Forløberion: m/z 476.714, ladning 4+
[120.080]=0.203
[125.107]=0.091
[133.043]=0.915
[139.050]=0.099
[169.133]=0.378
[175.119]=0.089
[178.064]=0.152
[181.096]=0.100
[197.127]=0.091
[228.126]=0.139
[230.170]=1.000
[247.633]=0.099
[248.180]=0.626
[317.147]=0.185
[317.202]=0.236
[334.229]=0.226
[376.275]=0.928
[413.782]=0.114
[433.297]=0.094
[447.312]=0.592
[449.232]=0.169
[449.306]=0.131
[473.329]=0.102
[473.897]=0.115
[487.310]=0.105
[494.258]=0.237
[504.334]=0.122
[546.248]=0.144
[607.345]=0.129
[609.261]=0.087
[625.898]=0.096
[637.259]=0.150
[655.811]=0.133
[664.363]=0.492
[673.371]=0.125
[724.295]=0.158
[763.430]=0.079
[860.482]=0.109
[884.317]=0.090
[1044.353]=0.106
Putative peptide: [TMT6plex]-SC[Carbamidomethyl]C[Carbamidomethyl]SC[Carbamidomethyl]C[Carbamidomethyl]PVGC[Carbamidomethyl]AK[TMT6plex]
P(correct): 0.99
Backbone bonds with an ion: 10 of 11
Neutral mass: 1902.827 Da
Fragment annotation:
ion	m/z
cleaved tag	230.170
y1	376.275
imm. C(cam)	133.043
y2	447.312
y4	664.363
b1	317.202
a2	449.232
b4	724.295
b3	637.259
y3	607.345
y6	860.482
b6	1044.353
b5	884.317
a3	609.261
y5	763.430

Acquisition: Derived from Homo sapiens. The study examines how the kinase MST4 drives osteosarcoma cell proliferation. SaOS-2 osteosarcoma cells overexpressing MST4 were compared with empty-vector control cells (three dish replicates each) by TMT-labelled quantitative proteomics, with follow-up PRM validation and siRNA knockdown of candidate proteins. Sample conditions: strain: SaOS-2; material: osteosarcoma cells; tmt mix: MST4 overexpression and empty vector control, three replicates each. The proteins were cleaved with trypsin. How were the spectra acquired? On Orbitrap Fusion, using HCD.